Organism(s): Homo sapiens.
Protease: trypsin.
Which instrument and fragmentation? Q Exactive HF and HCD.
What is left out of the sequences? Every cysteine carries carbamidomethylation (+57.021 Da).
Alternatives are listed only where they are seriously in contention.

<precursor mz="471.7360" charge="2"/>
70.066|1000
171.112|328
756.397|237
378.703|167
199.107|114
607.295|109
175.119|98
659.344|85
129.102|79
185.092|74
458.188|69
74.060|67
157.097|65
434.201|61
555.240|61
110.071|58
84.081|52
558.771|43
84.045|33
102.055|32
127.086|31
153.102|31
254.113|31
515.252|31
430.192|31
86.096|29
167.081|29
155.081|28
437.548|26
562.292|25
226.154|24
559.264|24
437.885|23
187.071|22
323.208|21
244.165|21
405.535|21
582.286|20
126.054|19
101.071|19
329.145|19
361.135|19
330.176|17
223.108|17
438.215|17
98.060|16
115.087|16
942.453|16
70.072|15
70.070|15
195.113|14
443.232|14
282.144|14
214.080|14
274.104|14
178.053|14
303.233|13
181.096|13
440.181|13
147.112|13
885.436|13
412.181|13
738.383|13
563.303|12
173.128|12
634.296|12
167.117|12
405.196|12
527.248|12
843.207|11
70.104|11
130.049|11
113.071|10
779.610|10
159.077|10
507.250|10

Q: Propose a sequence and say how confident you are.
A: GEPPKSGDR, probability 99%

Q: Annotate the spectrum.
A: Imm-P 70.07; y7 756.40; y7^2+ 378.70; y1 175.12; y6 659.34; y4 434.20; Imm-K-NH3 84.08; Imm-E-H2O 84.05; Imm-E 102.06; y5 562.29; internal PK 226.15; b2 187.07; internal PPK 323.21; internal PPKSGD 582.29; y6^2+ 330.18; internal PP 195.11; y8 885.44; y7-H2O 738.38; internal PP-CO 167.12; a2 159.08

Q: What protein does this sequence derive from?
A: Microtubule-associated protein tau (MAPT, P10636), residues 503 to 511.

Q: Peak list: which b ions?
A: b2.

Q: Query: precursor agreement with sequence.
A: We calculate m/z 471.7356, so the error is +0.8 ppm.

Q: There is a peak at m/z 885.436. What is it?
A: Identity of m/z 885.436: y8 - the last 8 residues (EPPKSGDR), charge 1+.